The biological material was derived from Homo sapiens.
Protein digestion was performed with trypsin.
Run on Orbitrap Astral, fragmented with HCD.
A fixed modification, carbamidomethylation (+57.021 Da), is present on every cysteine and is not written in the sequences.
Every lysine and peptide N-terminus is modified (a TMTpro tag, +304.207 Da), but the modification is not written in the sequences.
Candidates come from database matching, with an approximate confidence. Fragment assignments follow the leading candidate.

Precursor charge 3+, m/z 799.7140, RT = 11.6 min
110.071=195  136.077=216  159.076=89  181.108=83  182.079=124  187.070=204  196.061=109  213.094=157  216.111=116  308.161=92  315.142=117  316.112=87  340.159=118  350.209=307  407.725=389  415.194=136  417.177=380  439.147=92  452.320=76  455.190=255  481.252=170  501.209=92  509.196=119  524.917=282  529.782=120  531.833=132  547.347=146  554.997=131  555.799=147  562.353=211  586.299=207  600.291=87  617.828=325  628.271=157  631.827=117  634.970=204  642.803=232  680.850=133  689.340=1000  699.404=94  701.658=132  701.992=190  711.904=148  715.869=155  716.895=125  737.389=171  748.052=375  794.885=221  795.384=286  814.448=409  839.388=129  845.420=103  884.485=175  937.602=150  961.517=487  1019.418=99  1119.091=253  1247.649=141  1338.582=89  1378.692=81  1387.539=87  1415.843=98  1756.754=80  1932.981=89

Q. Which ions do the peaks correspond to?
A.
mz,ion
110.07,imm H
136.08,imm Y
182.08,y1
316.11,DAE internal
340.16,PNQ internal
350.21,b4^2
407.73,b5^2
417.18,DFPG internal
455.19,DPNQ internal
481.25,b6^2
529.78,b7^2
562.35,b3
628.27,PGFDPN internal
631.83,b9^2
689.34,b10^2
699.40,b4
794.89,b12^2
795.38,b12^2 iso1
814.45,b5
961.52,b6

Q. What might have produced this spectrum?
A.
- GSIHDFPGFDPNQDAEALY	0.99

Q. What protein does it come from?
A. Annexin A6 (ANXA6, P08133), residues 12 to 30.

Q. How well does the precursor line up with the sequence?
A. Using the theoretical m/z of 799.7155, one obtains an error of -1.8 ppm.